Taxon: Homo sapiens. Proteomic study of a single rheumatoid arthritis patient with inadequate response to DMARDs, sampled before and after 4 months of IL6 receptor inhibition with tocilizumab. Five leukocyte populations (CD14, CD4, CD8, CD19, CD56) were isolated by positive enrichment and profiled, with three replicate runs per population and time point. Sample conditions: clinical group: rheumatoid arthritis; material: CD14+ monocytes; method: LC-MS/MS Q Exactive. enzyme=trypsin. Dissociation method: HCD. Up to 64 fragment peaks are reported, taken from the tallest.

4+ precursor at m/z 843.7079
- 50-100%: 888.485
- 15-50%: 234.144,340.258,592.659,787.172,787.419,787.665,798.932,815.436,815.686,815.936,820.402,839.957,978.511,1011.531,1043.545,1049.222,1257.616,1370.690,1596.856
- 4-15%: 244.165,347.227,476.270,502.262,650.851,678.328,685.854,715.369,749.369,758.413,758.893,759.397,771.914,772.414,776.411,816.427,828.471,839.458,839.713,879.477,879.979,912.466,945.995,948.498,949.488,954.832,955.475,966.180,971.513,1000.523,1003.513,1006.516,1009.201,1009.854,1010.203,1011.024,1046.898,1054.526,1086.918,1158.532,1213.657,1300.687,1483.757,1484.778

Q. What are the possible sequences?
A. ILLVAKREVENSEDPKFREAVKAASDELSK (secure)

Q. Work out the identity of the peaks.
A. 234.144 = y2, 347.227 = y3, 476.270 = y4, 678.328 = y6, 749.369 = y7, 820.402 = y8, 948.498 = y9, 839.957 = y15 2+, 888.485 = y16 2+, 592.659 = y16 3+, 945.995 = y17 2+, 954.832 = y25 3+, 978.511 = y26 3+, 1011.531 = y27 3+, 758.893 = y27 4+, 1049.222 = y28 3+, 1086.918 = y29 3+, 815.436 = y29 4+, 340.258 = b3, 1596.856 = b14, 798.932 = b14 2+, 966.180 = b26 3+, 1009.201 = b27 3+, 1046.898 = b28 3+, 879.477 = y16-H2O 2+, 879.979 = y16-NH3 2+, 839.458 = prec-NH3 4+, 815.686 = y29 4+ M+1, 815.936 = y29 4+ M+2, 839.713 = prec-NH3 4+ M+1